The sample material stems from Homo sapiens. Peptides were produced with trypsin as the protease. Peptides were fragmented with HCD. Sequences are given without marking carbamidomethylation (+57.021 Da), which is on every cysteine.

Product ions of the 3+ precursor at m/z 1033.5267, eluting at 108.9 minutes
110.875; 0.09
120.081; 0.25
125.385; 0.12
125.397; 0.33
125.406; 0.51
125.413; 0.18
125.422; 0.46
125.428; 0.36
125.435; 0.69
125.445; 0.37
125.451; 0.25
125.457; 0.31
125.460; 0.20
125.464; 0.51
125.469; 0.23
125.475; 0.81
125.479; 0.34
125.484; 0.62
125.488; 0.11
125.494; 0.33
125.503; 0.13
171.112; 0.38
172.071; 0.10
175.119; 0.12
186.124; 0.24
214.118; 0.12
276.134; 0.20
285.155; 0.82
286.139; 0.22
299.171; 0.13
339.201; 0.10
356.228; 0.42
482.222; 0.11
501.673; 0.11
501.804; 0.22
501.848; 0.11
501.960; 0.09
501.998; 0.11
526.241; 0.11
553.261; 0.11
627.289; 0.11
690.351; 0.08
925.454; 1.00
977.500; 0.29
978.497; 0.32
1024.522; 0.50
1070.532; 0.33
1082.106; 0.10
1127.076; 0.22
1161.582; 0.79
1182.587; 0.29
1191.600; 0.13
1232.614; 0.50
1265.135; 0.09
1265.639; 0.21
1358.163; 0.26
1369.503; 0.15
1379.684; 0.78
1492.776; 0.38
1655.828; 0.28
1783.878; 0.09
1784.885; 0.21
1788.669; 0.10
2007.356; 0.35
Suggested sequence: LGNVDAFQLADGLQYIFAHVGQLTGMYR via the M+1 peak
Assignment confidence: 60%
Could also be: LGNVDAFQ[Deamidated]LADGLQYIFAHVGQLTGMYR 30%
The 1 Da shift has two readings: isotope or deamidation.
Precursor neutral mass: 3097.558 Da (M+1 peak)
Fragment ions, taking the likeliest candidate:
175.12  y1
526.24  y4
627.29  y5
925.45  y8
1024.52  y9
1161.58  y10
1232.61  y11
1379.68  y12
690.35  y12++
1492.78  y13
1655.83  y14
1783.88  y15
977.50  y17++
1070.53  y19++
1127.08  y20++
171.11  b2
285.16  b3
1182.59  y21-NH3++
482.22  b5-NH3
553.26  b6-NH3
172.07  GN internal
186.12  NV-CO internal
214.12  NV internal
276.13  FQ internal
286.14  VDA internal
299.17  GLQ internal
120.08  imm. F
1784.89  y15 13C